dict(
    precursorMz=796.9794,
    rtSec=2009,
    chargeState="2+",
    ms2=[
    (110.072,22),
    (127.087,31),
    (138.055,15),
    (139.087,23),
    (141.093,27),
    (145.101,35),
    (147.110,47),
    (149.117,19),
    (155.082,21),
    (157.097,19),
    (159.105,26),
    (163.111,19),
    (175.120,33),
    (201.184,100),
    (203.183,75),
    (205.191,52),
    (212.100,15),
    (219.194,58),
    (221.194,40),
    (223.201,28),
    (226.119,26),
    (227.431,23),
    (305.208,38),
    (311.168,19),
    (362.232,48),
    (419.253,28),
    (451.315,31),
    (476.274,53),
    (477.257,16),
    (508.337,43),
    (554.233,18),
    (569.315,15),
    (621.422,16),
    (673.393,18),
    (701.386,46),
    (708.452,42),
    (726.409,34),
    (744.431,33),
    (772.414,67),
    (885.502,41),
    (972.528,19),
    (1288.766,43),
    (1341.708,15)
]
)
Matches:
1. [iTRAQ8plex]-GGGPQAISIGK[iTRAQ8plex], near certain, 99%
Modified residues: an iTRAQ 8-plex tag on the N-terminus and an iTRAQ 8-plex tag on K11
Formula: C56[13C]14H121N19[15N]2O20
Monoisotopic mass: 1591.9507 Da
Precursor mass error: -4.1 ppm
Matched intensity: 35%
Bonds covered: 9 of 10
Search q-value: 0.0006
Measured neutral mass: 1591.944 Da
Residues the ladder does not order: P4-Q5
What each peak is: 451.315 y1, 508.337 y2, 621.422 y3, 708.452 y4, 362.232 b1, 419.253 b2, 476.274 b3, 701.386 b5, 772.414 b6, 885.502 b7, 972.528 b8, 673.393 a5, 212.100 int(GGP), 305.208 intact tag

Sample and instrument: The sample originates from Capra hircus. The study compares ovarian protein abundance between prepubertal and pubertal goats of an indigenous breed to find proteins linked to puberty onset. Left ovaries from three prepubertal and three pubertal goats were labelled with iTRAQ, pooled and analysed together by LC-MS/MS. The sample: strain: Anhui white goat; material: ovary; itraq mix: prepubertal and pubertal ovaries. The sample was digested using trypsin. Measurements were performed with Q Exactive HF as the instrument.